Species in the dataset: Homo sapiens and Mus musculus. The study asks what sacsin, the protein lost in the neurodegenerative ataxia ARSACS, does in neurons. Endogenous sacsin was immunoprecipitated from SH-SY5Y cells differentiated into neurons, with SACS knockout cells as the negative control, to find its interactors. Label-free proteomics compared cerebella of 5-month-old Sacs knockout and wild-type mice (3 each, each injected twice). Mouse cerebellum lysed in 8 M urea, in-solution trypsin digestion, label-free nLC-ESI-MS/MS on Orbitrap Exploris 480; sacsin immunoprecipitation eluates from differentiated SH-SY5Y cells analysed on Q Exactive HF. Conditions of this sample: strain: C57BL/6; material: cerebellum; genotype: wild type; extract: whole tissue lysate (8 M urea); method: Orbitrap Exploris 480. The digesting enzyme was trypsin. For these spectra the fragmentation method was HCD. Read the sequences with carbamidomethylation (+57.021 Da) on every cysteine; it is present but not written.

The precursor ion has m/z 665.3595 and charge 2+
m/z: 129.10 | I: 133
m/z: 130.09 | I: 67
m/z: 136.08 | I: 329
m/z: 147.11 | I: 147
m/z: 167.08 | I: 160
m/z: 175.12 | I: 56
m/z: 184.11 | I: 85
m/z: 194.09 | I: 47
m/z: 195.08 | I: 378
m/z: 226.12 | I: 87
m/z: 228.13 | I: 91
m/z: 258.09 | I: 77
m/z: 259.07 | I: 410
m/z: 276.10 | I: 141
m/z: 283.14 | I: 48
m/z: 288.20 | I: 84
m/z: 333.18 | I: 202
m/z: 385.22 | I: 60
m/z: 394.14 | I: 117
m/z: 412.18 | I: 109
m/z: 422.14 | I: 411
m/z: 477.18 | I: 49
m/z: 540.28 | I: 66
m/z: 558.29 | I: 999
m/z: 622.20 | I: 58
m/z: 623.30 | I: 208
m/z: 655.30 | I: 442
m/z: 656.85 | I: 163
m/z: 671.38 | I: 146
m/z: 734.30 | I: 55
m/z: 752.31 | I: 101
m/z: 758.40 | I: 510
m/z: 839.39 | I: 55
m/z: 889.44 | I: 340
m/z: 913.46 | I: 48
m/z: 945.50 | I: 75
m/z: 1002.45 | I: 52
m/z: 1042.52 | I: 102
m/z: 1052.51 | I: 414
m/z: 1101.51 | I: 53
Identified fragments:
m/z 175.12: y1
m/z 288.20: y2
m/z 945.50: y8
m/z 385.22: b3
m/z 1042.52: b9
m/z 656.85: p-NH3 2+
Matches:
1) RIDALNTEELR - 90%
Modified residues: none | Calculated mass: 1328.7048 Da | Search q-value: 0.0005 | Measured neutral mass: 1328.704 Da | Order taken from the database: R1-D3, A4-E9
Apparently also in the isolation window: QM[Oxidation]YMSLPQGEK, 2+, precursor 664.30. Ions: y1 147.11, b2 276.10, y3 333.18, y5 558.29, y6 671.38, y7 758.40, y8 889.44, y9 1052.51